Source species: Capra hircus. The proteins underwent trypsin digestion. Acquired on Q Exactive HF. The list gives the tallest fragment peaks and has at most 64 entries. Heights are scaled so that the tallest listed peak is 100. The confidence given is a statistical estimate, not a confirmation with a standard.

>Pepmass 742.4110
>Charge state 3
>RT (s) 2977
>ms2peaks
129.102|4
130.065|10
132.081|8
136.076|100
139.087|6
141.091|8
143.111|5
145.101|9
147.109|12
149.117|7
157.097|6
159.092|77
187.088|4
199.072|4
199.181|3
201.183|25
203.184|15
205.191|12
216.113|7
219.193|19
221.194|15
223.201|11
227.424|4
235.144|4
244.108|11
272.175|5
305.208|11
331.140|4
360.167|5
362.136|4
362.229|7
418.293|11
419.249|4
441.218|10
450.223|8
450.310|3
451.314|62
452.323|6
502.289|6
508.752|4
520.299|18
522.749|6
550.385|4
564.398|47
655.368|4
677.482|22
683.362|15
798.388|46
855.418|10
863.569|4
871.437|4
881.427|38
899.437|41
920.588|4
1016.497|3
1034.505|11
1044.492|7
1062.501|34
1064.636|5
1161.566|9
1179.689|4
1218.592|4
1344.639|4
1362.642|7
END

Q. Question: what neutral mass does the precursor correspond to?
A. 2224.211 Da, found by subtracting 1.00728 from the m/z and multiplying the difference by 3.

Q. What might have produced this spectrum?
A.
#1 [iTRAQ8plex]-GGTYDTYVGSGWLIK[iTRAQ8plex] (0.90)

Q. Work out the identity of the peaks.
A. Imm-Y at 136.08; Imm-W at 159.09; y1 at 451.31; y2 at 564.40; b5 at 798.39; b6 at 899.44; b6-H2O at 881.43; b7 at 1062.50; y3 at 677.48; b3 at 520.30; b4 at 683.36; GW internal at 244.11; a7 at 1034.51; b8 at 1161.57; b7-H2O at 1044.49; GW-CO internal at 216.11; b11 at 1362.64; b1 at 362.23; b3-H2O at 502.29; VG internal at 157.10; y7 at 1064.64; y4 at 863.57; y5 at 920.59; y9-NH3 2+ at 655.37; b2 at 419.25; SGW internal at 331.14; a6 at 871.44; b9 at 1218.59; b11-H2O at 1344.64; VG-CO internal at 129.10